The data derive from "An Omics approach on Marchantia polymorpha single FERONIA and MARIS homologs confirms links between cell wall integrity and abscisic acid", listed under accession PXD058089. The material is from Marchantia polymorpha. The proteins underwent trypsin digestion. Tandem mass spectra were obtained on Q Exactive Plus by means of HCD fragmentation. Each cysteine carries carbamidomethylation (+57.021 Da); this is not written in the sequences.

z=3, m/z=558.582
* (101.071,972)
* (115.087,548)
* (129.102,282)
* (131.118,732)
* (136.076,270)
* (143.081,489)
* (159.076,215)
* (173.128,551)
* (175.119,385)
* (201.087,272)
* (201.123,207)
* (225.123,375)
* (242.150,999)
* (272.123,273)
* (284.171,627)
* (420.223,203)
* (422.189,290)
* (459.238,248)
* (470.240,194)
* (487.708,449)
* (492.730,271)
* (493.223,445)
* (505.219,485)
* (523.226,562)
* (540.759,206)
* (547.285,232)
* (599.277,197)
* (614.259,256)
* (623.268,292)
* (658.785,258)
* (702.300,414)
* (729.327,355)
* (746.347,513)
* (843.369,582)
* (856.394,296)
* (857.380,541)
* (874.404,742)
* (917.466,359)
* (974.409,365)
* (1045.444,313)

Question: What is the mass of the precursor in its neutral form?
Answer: Neutral mass: 1672.724 Da; formula: (m/z − 1.00728) × 3.

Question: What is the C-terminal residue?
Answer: Arginine, written R.

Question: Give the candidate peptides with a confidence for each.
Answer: AAQSAEAAMNGDHASSR - 0.99

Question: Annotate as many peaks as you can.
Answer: y1 (175.119), y4 (420.223), y7 (729.327), y8 (843.369), y8^2+ (422.189), y9 (974.409), y9^2+ (487.708), y10 (1045.444), y10^2+ (523.226), y12^2+ (623.268), y13^2+ (658.785), y14^2+ (702.300), b2 (143.081), y12-H2O^2+ (614.259), a2 (115.087), internal AEA (272.123), immonium Q (101.071)